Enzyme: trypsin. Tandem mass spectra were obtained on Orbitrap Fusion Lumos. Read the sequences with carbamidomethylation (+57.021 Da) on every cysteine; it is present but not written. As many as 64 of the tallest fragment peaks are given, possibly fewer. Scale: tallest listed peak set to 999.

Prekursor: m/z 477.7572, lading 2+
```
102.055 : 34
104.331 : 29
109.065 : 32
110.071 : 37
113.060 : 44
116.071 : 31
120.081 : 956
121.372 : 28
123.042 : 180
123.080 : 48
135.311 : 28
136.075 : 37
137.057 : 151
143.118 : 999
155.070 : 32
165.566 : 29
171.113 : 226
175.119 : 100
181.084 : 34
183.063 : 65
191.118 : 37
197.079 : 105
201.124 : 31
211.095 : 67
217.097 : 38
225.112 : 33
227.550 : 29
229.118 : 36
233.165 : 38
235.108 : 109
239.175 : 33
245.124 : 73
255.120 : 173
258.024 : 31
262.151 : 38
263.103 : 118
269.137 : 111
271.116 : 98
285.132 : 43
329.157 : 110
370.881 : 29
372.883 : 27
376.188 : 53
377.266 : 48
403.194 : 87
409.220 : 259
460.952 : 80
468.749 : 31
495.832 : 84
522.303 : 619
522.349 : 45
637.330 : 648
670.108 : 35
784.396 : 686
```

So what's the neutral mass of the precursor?
953.500 Da, obtained as 2 × (m/z − 1.00728).

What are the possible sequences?
GLFDLFSR - confident

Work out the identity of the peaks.
120.081: immonium F
143.118: a2
171.113: b2
175.119: y1
201.124: DL-CO internal
217.097: FS-H2O internal
229.118: DL internal
235.108: FS internal
245.124: y2-NH3
262.151: y2
263.103: FD internal
376.188: LFD internal
409.220: y3
468.749: parent-H2O²⁺
522.303: y4
637.330: y5
784.396: y6

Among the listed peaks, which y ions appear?
y1, y2, y3, y4, y5 and y6.